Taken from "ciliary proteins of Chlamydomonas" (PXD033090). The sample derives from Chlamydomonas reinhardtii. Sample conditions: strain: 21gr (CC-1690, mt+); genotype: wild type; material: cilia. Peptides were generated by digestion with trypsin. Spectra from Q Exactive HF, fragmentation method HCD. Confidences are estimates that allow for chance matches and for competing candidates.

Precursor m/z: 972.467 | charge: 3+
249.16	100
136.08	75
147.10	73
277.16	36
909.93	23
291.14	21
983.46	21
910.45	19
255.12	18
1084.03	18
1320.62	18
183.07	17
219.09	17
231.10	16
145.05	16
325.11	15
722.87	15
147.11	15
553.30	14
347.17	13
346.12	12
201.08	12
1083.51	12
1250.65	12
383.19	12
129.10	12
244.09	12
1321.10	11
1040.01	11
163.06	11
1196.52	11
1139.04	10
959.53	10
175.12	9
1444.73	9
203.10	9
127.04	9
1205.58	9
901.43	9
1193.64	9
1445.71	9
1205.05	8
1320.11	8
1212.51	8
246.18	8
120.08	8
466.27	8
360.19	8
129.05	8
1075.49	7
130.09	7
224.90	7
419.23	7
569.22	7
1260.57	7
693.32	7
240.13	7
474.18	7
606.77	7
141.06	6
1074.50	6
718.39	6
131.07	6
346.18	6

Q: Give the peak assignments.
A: imm. F = 120.08, y1-H2O = 129.10, y1-NH3 = 130.09, imm. Y = 136.08, y1 = 147.11, int TE-CO = 203.10, int TE = 231.10, int DQ = 244.09, y2 = 246.18, a2 = 249.16, b2 = 277.16, int TED = 346.12, b3-H2O = 360.19, y4 = 466.27, int TEDQ = 474.18, y5 = 553.30, y14++ = 722.87, y18-NH3++ = 901.43, y18++ = 909.93, y9 = 959.53, y19++ = 983.46, y20++ = 1040.01, y21-H2O++ = 1074.50, y21++ = 1083.51, y22-NH3++ = 1139.04, y11 = 1193.64, y23++ = 1205.05, y12 = 1250.65, y24-H2O++ = 1260.57, y25++ = 1320.11, y25++ M+1 = 1320.62, y14 = 1444.73

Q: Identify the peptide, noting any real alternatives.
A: YITEDQSLFGAMDGHGPHGHLVSGYVK
Certainty: near certain, 99%
Alternatives: none close

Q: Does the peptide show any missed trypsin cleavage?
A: Missed sites: 0.